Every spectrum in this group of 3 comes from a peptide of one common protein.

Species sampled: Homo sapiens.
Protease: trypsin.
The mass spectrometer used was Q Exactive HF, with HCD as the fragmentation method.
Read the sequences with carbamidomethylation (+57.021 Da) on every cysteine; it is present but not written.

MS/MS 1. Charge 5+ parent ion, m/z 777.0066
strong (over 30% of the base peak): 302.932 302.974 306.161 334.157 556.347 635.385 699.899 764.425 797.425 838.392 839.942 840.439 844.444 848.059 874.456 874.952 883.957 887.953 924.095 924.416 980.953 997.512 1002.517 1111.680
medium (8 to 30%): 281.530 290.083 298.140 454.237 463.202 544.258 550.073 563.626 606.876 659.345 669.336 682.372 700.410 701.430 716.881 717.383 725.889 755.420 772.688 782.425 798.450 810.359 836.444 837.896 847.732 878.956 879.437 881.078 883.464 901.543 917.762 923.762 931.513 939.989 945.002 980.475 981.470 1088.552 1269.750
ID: SREPQAKPQLDLSIDSLDLSCEEGTPLSITSKLPR
Certainty: 0.99
Marked peaks: 556.347: y10²⁺; 606.876: y11²⁺; 635.385: y12²⁺; 669.336: b6; 682.372: b12²⁺; 699.899: y13²⁺; 701.430: y6; 716.881: b13-H2O²⁺; 717.383: b13-NH3²⁺; 725.889: b13²⁺; 755.420: y14-H2O²⁺; 764.425: y14²⁺; 782.425: b14²⁺; 797.425: b7; 839.942: b15²⁺; 840.439: b15²⁺ M+1; 844.444: y15²⁺; 874.456: b16-H2O²⁺; 874.952: b16-NH3²⁺; 878.956: y16-H2O²⁺; 879.437: y16-NH3²⁺; 883.464: b16²⁺; 883.957: b16²⁺ M+1; 887.953: y16²⁺; 901.543: y8; 924.095: b25³⁺; 939.989: b17²⁺; 997.512: b18²⁺; 1088.552: b20-H2O²⁺; 1111.680: y10; 1269.750: y12

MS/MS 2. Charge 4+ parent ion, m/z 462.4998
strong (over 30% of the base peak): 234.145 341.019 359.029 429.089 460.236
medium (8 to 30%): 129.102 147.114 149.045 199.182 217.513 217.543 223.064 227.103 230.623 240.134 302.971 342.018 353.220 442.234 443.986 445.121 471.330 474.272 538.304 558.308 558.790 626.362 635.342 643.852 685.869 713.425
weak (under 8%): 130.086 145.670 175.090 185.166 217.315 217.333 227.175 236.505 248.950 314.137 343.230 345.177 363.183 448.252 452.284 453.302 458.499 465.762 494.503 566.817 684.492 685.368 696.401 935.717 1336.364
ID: KRVSLEPHQGPGTPESK
Certainty: 0.99
Marked peaks: 129.102: y1-H2O; 130.086: y1-NH3; 147.114: y1; 230.623: y4²⁺; 234.145: y2; 314.137: internal PES; 345.177: y3-H2O; 363.183: y3; 442.234: y4-H2O; 453.302: b4-H2O; 460.236: y4; 465.762: b8-NH3²⁺; 474.272: b8²⁺; 538.304: b9²⁺; 558.308: b10-NH3²⁺; 566.817: b10²⁺; 635.342: b12-NH3²⁺; 643.852: b12²⁺; 685.368: b13-H2O²⁺; 685.869: b13-NH3²⁺; 696.401: b6-NH3; 713.425: b6

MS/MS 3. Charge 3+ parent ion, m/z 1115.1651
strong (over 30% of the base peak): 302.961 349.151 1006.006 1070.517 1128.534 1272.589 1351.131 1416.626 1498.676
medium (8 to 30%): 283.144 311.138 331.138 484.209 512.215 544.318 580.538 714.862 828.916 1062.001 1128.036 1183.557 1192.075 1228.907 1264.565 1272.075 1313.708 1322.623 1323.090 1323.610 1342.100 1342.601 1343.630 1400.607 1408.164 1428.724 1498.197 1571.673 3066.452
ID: NSFYMGTCQDEPEQLDDWNRIAELQQR
Certainty: 0.99
Marked peaks: 283.144: internal FY-CO; 311.138: internal FY; 331.138: b3-H2O; 349.151: b3; 512.215: b4; 544.318: y4; 714.862: y11²⁺; 828.916: y13²⁺; 1006.006: y16²⁺; 1062.001: y17-NH3²⁺; 1070.517: y17²⁺; 1128.036: y18²⁺; 1128.534: y18²⁺ M+1; 1183.557: y19-NH3²⁺; 1192.075: y19²⁺; 1272.075: y20²⁺; 1313.708: y10; 1322.623: y21²⁺; 1342.100: y22-H2O²⁺; 1342.601: y22-NH3²⁺; 1351.131: y22²⁺; 1400.607: b23²⁺; 1416.626: y23²⁺; 1428.724: y11; 1498.197: y24²⁺; 1571.673: y25²⁺

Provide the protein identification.
Nuclear mitotic apparatus protein 1 (NUMA1, Q14980).